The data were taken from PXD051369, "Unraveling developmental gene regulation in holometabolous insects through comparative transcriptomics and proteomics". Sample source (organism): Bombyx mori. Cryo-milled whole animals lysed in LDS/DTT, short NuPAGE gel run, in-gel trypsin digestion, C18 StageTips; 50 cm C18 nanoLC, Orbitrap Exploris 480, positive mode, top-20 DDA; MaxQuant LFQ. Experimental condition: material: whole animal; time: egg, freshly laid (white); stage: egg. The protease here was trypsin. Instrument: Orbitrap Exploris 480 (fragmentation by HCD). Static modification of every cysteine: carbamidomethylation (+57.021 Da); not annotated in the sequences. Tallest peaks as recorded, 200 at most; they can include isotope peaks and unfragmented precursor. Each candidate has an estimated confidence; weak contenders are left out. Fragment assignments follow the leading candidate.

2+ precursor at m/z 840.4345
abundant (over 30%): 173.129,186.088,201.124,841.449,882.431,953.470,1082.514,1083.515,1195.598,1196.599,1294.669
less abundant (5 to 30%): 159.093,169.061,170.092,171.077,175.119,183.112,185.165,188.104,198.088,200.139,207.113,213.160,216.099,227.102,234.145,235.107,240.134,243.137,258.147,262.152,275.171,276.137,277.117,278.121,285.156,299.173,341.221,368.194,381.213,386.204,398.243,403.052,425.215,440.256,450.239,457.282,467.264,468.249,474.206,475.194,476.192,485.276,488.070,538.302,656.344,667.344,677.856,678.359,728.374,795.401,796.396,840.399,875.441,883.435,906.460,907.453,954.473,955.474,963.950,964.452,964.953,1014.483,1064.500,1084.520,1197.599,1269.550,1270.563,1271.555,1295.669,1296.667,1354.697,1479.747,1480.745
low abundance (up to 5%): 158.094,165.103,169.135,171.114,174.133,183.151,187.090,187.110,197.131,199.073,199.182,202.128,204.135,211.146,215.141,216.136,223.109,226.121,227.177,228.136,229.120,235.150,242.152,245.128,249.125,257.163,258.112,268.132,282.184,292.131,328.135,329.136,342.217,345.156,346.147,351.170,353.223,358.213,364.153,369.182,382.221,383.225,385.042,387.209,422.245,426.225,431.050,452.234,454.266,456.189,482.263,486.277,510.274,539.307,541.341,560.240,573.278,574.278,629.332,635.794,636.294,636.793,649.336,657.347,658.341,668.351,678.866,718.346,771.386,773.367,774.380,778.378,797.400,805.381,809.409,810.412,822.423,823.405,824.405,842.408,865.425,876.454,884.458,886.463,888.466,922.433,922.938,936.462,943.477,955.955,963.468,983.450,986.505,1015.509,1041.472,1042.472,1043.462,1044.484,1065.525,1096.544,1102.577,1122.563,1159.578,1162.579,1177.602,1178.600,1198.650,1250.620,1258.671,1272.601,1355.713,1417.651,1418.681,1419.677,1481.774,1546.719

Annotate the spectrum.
[(1195.60, "y10"), (1082.51, "y9"), (1196.60, "y10 M+1"), (953.47, "y8"), (173.13, "a2"), (201.12, "b2"), (1294.67, "y11"), (1083.52, "y9 M+1"), (882.43, "y7"), (186.09, "int(GQ)"), (954.47, "y8 M+1"), (1295.67, "y11 M+1"), (386.20, "b4"), (1197.60, "y10 M+2"), (285.16, "int(GQV)"), (175.12, "y1"), (883.44, "y7 M+1"), (213.16, "int(VL)"), (425.22, "y3"), (538.30, "y4"), (1084.52, "y9 M+2"), (341.22, "int(QVL)"), (198.09, "int(SQ-H2O)"), (485.28, "b5"), (262.15, "y2"), (795.40, "y6"), (1480.75, "y13 M+1"), (185.17, "int(VL-CO)"), (1296.67, "y11 M+2"), (955.47, "y8 M+2"), (1479.75, "y13"), (216.10, "int(SQ)"), (299.17, "int(LGQ)"), (258.15, "b3"), (1064.50, "y9-H2O"), (467.26, "b5-H2O"), (240.13, "b3-H2O"), (667.34, "y5"), (200.14, "int(QV-CO)"), (188.10, "int(SQ-CO)"), (368.19, "b4-H2O"), (468.25, "b5-NH3"), (398.24, "int(LGQV)"), (183.11, "b2-H2O"), (243.14, "int(LE)"), (202.13, "b2 M+1"), (228.14, "int(QV)"), (778.38, "y6-NH3"), (486.28, "b5 M+1"), (158.09, "y1-NH3"), (174.13, "a2 M+1"), (649.34, "y5-H2O"), (387.21, "b4 M+1"), (369.18, "b4-NH3"), (539.31, "y4 M+1"), (215.14, "int(LE-CO)"), (668.35, "y5 M+1"), (245.13, "y2-NH3"), (187.09, "int(GQ) M+1"), (171.11, "int(LG)")]

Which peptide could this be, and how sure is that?
SLGQVLEASQELYSR
Assignment confidence: very high, 99%
Other possibilities: -

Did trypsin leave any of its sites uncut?
Count: 0.

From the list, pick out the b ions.
b2, b3, b4 and b5.

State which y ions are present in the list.
y1, y2, y3, y4, y5, y6, y7, y8, y9, y10, y11 and y13.

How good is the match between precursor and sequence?
The theoretical value, m/z 840.4336, yields a relative error of +1.1 ppm.